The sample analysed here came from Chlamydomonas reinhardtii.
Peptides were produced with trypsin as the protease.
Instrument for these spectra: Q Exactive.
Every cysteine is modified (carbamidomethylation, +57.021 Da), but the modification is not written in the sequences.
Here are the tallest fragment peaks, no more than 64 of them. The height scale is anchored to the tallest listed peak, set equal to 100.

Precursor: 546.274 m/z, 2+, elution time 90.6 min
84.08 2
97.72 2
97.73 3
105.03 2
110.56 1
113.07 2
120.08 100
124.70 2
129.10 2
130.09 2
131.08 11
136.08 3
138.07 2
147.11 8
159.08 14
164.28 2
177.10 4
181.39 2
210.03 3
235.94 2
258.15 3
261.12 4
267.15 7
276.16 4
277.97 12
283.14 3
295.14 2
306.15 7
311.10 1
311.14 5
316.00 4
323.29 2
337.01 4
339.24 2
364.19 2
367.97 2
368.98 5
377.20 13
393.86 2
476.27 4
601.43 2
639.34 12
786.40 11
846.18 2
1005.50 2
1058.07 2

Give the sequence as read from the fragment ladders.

Taking the precursor at m/z 546.274 with its charge of 2+, we get a neutral mass of 1090.533 Da.

Starting from water plus a proton (19.018), the y series reads from the C-terminus:
y1 147.11: +128.09 = K
y2 276.16: +129.05 = E
y3 377.20: +101.04 = T
y4 476.27: +99.07 = V
y5 639.34: +163.07 = Y
y6 786.40: +147.06 = F
From the final y ion to the full peptide (MH+): 305.14 = a stretch of undetermined residues

The b series is read from the N-terminus and starts from a proton (1.007):
b2 159.08: +158.07 = a gap that could be A + S, or G + T
b3 306.15: +147.07 = F

Putting the steps together: [158.07 Da]FFYVTEK. This is not a full sequence.

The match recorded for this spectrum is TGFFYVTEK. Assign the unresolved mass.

158.07 = TG (calculated 158.069)
Whole peptide: calculated 1090.534 Da, measured 1090.533.

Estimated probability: 99%
Peak annotations: 120.08 = F immonium, 159.08 = b2, 377.20 = y3, 639.34 = y5, 131.08 = a2, 786.40 = y6, 147.11 = y1, 267.15 = int FF-CO, 306.15 = b3, 311.14 = int FY, 276.16 = y2, 476.27 = y4, 258.15 = y2-H2O, 136.08 = Y immonium, 283.14 = int FY-CO, 295.14 = int FF, 129.10 = y1-H2O, 130.09 = y1-NH3, 84.08 = K-NH3 immonium, 364.19 = int YVT